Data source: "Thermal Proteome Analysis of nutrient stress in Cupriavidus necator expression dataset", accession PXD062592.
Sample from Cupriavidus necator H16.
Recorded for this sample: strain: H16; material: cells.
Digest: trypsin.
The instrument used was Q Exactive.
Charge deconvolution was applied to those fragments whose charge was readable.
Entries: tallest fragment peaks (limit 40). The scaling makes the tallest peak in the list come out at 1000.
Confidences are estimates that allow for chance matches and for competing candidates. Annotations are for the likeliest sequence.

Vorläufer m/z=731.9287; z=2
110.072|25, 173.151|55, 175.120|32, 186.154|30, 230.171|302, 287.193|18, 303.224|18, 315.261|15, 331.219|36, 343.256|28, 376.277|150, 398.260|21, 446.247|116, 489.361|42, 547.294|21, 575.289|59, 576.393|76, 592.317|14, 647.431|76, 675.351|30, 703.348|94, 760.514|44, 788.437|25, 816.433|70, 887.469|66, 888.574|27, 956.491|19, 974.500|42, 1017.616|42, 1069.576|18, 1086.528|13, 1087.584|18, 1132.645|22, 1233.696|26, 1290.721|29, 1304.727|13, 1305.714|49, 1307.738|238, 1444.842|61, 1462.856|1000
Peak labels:
376.28  y1
489.36  y2
576.39  y3
647.43  y4
760.51  y5
888.57  y6
1017.62  y7
1132.65  y8
331.22  b1
446.25  b2
575.29  b3
703.35  b4
816.43  b5
887.47  b6
974.50  b7
1087.58  b8
956.49  b7-H2O
1069.58  b8-H2O
303.22  a1
547.29  a3
675.35  a4
788.44  a5
1462.86  p
230.17  intact tag
Call: (+229.16)-TDEQLASLK(+229.16)
Est. probability: 0.99
Modifications: a TMT 6/10/11-plex tag on the N-terminus and a TMT 6/10/11-plex tag on K9
Formula: C58[13C]8H113N13[15N]2O21
Calculated mass: 1461.8445 Da
Protein: Ubiquinol-cytochrome c reductase iron-sulfur subunit (qcrA, Q0K6A5)
Protein positions: 81-89